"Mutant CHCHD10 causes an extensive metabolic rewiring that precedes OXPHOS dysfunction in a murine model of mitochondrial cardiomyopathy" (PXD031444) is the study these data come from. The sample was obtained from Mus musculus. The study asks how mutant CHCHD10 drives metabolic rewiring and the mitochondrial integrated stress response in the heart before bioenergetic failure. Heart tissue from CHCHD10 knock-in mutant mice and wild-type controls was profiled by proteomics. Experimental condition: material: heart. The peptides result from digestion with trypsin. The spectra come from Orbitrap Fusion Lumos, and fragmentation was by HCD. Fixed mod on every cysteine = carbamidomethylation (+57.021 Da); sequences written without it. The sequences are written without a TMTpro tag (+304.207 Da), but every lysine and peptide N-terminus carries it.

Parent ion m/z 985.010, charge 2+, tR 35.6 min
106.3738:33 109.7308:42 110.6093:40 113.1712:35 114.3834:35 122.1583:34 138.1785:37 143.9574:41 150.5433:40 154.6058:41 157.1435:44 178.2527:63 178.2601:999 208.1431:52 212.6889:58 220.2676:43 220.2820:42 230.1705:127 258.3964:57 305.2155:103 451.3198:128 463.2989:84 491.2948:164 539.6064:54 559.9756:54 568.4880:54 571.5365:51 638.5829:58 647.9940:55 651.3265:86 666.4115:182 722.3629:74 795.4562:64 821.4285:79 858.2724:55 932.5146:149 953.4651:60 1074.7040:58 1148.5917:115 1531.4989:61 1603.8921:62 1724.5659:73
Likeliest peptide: WCAVSEHENTK (prob. 0.99)
Modified residues: only the fixed ones; Molecular formula: C73[13C]14H135N19[15N]4O26S; Calculated monoisotopic mass: 1968.0020 Da; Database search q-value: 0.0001; Residues whose order the peaks leave open: S5-E6, N9-T10
Annotation:
305.2155  whole tag
451.3198  y1
463.2989  a1
491.2948  b1
651.3265  b2
666.4115  y3
722.3629  b3
795.4562  y4
821.4285  b4
932.5146  y5
1148.5917  y7